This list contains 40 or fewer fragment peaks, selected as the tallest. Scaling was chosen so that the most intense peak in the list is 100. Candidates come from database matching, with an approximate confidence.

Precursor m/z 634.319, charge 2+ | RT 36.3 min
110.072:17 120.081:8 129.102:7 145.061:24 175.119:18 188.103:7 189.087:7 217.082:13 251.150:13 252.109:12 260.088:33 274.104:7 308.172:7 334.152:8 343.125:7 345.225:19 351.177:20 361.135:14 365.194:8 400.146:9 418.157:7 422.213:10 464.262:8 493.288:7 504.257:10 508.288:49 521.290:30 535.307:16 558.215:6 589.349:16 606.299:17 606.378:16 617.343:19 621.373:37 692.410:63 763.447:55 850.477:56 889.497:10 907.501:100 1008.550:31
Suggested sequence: SGDTGSAAIYGLR
P(correct): 99%
Alternatives: none
Theoretical neutral mass: 1266.6204 Da
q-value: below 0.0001
Organism: Sordaria macrospora
Neutral mass: 1266.623 Da
Peptide ends: one end was not made by the enzyme
Stretches of unproven order: S1-G2, G11-L12
Fragment matches:
145.061 → b2
175.119 → y1
189.087 → int DT-CO
217.082 → int DT
260.088 → b3
274.104 → int GDT
343.125 → b4-H2O
345.225 → y3
361.135 → b4
400.146 → b5-H2O
418.157 → b5
508.288 → y4
558.215 → b7-H2O
621.373 → y5
692.410 → y6
763.447 → y7
850.477 → y8
889.497 → y9-H2O
907.501 → y9
1008.550 → y10

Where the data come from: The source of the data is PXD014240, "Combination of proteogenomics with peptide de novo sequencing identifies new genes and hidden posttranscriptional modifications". The biological material was derived from Sordaria macrospora. Conditions of this sample: strain: R19027 (wild type); genotype: wild type; genome: PRJNA391581; material: mycelium; time: 7 days; medium: BMM liquid medium; method: trypsin digestion, pH 8. Digestion protease: trypsin.